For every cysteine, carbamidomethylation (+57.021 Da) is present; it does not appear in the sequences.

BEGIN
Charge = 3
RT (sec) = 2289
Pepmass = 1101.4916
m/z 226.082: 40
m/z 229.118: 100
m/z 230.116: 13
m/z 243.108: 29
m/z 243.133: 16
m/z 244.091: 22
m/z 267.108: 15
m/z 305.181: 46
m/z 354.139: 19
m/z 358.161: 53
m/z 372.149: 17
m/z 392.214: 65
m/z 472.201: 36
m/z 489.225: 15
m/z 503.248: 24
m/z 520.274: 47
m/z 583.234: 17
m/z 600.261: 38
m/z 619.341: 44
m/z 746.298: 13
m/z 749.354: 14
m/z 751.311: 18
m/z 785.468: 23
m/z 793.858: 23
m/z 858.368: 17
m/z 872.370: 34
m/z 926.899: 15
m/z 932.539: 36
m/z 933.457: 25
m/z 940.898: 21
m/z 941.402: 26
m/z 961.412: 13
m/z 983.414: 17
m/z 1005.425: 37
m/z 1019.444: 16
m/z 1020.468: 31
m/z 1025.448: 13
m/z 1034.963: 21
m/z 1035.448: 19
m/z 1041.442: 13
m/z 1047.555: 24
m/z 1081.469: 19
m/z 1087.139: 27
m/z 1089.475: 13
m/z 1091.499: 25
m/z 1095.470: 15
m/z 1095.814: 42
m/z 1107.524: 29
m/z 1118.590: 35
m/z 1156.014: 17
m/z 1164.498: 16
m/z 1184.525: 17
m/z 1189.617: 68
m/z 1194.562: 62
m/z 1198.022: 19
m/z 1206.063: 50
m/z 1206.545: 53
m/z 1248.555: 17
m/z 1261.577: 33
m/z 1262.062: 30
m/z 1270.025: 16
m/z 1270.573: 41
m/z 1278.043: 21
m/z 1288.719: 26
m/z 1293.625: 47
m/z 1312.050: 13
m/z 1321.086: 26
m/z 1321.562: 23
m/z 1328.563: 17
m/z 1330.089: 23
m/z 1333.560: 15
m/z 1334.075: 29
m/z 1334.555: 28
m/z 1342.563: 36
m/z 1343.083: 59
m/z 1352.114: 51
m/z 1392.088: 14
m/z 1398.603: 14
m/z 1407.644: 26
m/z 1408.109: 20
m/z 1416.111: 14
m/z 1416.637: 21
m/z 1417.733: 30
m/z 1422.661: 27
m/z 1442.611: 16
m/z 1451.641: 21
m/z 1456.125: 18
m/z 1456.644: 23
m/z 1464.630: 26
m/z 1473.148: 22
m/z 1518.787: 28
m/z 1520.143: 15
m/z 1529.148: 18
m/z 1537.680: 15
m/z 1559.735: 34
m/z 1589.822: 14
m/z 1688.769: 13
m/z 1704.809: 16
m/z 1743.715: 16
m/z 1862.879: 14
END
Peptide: DIENQYETQITQIEHEVSSSGQEVQSSAK and a calcium ion in place of two protons (+37.947 Da), position not fixed by the fragments (90%)
Measured neutral mass: 3301.453 Da
Ion assignments: EN-H2O internal (226.082) | b_2+ (229.118) | NQ internal (243.108) | IE internal (243.133) | EN internal (244.091) | HE internal (267.108) | y_3+ (305.181) | ENQ-H2O internal (354.139) | b_3+ (358.161) | ENQ internal (372.149) | y_4+ (392.214) | b_4+ (472.201) | y_5-NH3+ (503.248) | y_5+ (520.274) | b_5-NH3+ (583.234) | b_5+ (600.261) | y_6+ (619.341) | b_6-NH3+ (746.298) | y_9+ (933.457) | b_15++ (940.898) | b_15++ 13C (941.402) | b_16++ (1005.425) | y_27+++ (1025.448) | y_19++ (1034.963) | b_18-H2O++ (1089.475) | y_20++ (1091.499) | parent-H2O+++ (1095.470) | parent-NH3+++ (1095.814) | y_11+ (1107.524) | y_12+ (1194.562) | y_22++ (1206.063) | y_23-H2O++ (1261.577) | y_23-NH3++ (1262.062) | y_23++ (1270.573) | b_22++ (1278.043) | y_13+ (1293.625) | b_23-H2O++ (1333.560) | b_23-NH3++ (1334.075) | b_23++ (1342.563) | y_24-H2O++ (1343.083) | y_24++ (1352.114) | b_24++ (1392.088) | y_25-NH3++ (1407.644) | y_25++ (1416.111) | y_14+ (1422.661) | b_25++ (1456.125) | y_26-NH3++ (1464.630) | y_26++ (1473.148) | y_27-NH3++ (1529.148) | y_27++ (1537.680) | y_15+ (1559.735) | b_14+ (1743.715)

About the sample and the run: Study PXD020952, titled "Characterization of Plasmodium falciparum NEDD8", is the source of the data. Source species: Plasmodium falciparum D10. Sample conditions: strain: D10; material: asexual erythrocytic stage parasites (saponin-isolated); treatment: anti-HA immunoprecipitation; medium: RPMI1640-albumax in human erythrocytes; time: asynchronous culture; extract: anti-HA immunoprecipitate, in-gel trypsin digest. Digestion enzyme: trypsin. Fragmentation was carried out by HCD, with Q Exactive HF as the instrument.